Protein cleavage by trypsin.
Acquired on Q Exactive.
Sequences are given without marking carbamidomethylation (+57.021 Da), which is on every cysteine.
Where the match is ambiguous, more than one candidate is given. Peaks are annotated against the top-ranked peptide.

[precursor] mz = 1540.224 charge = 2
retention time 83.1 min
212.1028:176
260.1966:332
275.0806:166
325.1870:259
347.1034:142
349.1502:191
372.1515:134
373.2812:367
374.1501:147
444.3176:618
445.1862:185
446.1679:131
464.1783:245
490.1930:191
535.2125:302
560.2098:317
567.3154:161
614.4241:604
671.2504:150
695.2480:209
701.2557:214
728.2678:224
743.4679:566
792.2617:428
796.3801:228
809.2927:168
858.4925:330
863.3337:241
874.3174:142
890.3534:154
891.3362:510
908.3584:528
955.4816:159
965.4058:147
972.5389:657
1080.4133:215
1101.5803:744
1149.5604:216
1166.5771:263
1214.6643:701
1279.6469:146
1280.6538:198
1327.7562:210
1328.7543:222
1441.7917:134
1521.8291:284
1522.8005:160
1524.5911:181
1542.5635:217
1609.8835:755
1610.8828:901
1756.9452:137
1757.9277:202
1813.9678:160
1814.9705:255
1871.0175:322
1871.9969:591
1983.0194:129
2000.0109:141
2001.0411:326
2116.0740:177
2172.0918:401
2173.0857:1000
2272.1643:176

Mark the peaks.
{"260.1966": "y2", "373.2812": "y3", "444.3176": "y4", "614.4241": "y6", "743.4679": "y7", "858.4925": "y8", "972.5389": "y9", "1101.5803": "y10", "1214.6643": "y11", "1327.7562": "y12", "1441.7917": "y13", "1609.8835": "y15", "1756.9452": "y16", "1813.9678": "y17", "1871.0175": "y18", "2000.0109": "y19", "2172.0918": "y21", "349.1502": "b3", "464.1783": "b4", "535.2125": "b5", "695.2480": "b6", "809.2927": "b7", "908.3584": "b8", "1080.4133": "b10", "1521.8291": "y14-NH3", "1983.0194": "y19-NH3", "446.1679": "b4-H2O", "792.2617": "b7-NH3", "890.3534": "b8-H2O", "891.3362": "b8-NH3", "1524.5911": "b15-NH3", "212.1028": "internal PN", "275.0806": "internal CN", "325.1870": "internal PNI", "347.1034": "internal DAC", "372.1515": "internal GQDA", "374.1501": "internal CNV", "445.1862": "internal ACNV", "567.3154": "internal PNILE", "1328.7543": "y12 iso1", "1610.8828": "y15 iso1", "1814.9705": "y17 iso1", "2173.0857": "y21 iso1"}

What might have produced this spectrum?
YGQDACNVGDEGGFAPNILENDEGLALLK
Estimated confidence: 99%

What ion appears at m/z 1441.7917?
It is y13 at m/z 1441.7917: the last 13 residues (NILENDEGLALLK), charge 1+.